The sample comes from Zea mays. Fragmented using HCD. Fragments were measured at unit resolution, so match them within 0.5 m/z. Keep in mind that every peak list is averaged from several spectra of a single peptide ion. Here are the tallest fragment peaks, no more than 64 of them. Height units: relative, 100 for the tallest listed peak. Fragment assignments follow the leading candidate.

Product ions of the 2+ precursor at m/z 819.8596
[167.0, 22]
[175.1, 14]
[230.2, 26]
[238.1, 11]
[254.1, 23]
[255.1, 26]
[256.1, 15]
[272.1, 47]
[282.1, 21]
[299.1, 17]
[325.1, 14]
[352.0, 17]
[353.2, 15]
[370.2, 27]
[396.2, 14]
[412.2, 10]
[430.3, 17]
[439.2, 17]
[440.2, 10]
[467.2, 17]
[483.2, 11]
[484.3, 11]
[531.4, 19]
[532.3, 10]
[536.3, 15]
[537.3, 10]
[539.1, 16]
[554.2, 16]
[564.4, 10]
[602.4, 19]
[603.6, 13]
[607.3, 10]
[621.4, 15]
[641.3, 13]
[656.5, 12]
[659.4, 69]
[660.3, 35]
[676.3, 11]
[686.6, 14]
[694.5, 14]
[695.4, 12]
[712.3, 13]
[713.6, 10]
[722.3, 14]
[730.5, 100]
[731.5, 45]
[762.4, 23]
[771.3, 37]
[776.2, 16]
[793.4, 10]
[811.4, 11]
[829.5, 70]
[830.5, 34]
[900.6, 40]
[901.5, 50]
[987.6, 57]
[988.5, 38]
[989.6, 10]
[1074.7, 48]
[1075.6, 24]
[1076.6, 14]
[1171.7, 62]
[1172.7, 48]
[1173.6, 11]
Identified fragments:
* 175.1 = y1 +R
* 272.1 = y2 +P
* 430.3 = y4 +GT
* 531.4 = y5 +T
* 602.4 = y6 +A
* 659.4 = y7 +G
* 730.5 = y8 +A
* 829.5 = y9 +V
* 900.6 = y10 +A
* 987.6 = y11 +S
* 1074.7 = y12 +S
* 1171.7 = y13 +P
* 230.2 = b3 +GGD
* 656.5 = y15-98^2
* 370.2 = b5-98
* 467.2 = b6-98
* 554.2 = b7-98
* 641.3 = b8-98
* 712.3 = b9-98
* 771.3 = parent-98^2
* 660.3 = y7 M+1
* 731.5 = y8 M+1
* 830.5 = y9 M+1
* 988.5 = y11 M+1
* 1075.6 = y12 M+1
* 1172.7 = y13 M+1
Interpretation: GGDAS(+79.97)PSSAVAGATGTPR - 99%
Matched intensity: 62%; Bond coverage: 13 of 17